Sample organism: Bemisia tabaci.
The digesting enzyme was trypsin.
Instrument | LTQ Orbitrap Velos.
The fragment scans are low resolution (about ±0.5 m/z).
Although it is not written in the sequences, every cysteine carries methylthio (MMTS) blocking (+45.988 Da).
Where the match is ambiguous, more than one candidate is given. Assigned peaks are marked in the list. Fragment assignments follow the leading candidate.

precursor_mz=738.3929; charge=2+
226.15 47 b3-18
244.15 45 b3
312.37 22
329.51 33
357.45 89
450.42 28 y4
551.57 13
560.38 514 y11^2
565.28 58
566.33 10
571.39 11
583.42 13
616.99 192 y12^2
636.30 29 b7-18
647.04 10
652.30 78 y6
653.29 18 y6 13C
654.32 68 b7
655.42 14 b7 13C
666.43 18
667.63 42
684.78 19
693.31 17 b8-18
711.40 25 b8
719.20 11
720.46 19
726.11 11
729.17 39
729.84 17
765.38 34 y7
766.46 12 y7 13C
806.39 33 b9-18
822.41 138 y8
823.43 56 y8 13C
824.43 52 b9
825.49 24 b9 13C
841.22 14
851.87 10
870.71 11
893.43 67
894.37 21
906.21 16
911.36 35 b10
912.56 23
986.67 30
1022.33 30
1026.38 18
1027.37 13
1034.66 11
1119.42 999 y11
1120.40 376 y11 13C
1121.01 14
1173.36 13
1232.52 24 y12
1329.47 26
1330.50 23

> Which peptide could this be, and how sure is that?
GSVLPEAGISDFGVK (99%)

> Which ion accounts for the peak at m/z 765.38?
That's y7 at m/z 765.38, in other words the last 7 residues (ISDFGVK), charge 1+.

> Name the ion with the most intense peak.
The ion y11 gives the peak at m/z 1119.42; it corresponds to the last 11 residues (PEAGISDFGVK), charge 1+.

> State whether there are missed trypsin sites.
No missed sites.